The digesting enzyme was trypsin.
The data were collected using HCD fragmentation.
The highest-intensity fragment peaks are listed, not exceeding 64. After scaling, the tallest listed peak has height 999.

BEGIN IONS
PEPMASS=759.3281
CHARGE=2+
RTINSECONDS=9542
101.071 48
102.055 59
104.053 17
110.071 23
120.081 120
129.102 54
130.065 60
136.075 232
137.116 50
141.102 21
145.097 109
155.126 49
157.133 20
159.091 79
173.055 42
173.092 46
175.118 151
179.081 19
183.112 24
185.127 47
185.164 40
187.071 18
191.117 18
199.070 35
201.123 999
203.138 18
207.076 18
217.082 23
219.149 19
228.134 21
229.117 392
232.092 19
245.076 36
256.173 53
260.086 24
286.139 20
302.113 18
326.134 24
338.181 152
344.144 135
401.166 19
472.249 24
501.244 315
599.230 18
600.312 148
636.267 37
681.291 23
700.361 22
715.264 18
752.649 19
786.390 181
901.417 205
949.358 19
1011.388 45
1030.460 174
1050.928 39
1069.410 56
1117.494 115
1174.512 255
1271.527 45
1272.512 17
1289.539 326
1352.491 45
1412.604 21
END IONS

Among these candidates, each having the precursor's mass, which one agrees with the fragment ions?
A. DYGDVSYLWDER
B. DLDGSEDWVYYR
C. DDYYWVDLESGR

Answer: B
Per candidate, the matched b and y ions number 1 for A, 13 for B and 1 for C.

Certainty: 99%
Interpreted peaks:
y1 175.12
y2 338.18
y3 501.24
y4 600.31
y5 786.39
y6 901.42
y7 1030.46
y8 1117.49
y9 1174.51
y10 1289.54
b2 229.12
b3 344.14
b4 401.17
y10-H2O 1271.53
y10-NH3 1272.51
y10-H2O++ 636.27
b3-H2O 326.13
b6-H2O 599.23
a2 201.12
DG internal 173.06
SE-H2O internal 199.07
SE internal 217.08
ED internal 245.08
DGS internal 260.09
LDG internal 286.14
DW internal 302.11
immonium E 102.06
immonium Y 136.08
immonium W 159.09